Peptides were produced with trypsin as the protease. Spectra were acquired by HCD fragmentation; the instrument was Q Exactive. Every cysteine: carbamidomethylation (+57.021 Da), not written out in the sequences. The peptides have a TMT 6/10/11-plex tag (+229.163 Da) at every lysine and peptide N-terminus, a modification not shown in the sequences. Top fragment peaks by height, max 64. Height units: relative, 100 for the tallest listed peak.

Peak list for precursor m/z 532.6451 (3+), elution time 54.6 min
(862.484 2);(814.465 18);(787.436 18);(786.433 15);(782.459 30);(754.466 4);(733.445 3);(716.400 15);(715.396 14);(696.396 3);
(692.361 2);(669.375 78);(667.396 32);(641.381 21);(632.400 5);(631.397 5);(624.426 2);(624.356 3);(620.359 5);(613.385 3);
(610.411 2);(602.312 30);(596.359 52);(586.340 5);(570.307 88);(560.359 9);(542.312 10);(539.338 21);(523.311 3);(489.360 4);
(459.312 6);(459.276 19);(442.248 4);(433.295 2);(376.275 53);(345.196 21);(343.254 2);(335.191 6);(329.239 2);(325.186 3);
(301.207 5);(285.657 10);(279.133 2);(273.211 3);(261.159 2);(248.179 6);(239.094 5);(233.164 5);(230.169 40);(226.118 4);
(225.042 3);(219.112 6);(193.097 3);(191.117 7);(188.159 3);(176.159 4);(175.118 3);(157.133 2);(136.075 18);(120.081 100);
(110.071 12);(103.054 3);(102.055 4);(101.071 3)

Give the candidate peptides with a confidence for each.
DPQVLFAGYK (prob. 0.99)

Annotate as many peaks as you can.
mz,ion
376.275,y1
539.338,y2
596.359,y3
667.396,y4
814.465,y5
345.196,b1
442.248,b2
570.307,b3
669.375,b4
782.459,b5
542.312,a3
641.381,a4
754.466,a5
191.117,internal-FA-CO
219.112,internal-FA
226.118,internal-PQ
233.164,internal-LF-CO
261.159,internal-LF
325.186,internal-PQV
101.071,immonium Q
120.081,immonium F
136.075,immonium Y
230.169,whole tag
Probable second peptide in the scan: AWDIAIATM(ox)K/3 at m/z 531.97, with y2 523.311, b3 602.312, y3 624.356, b4 715.396, b5 786.433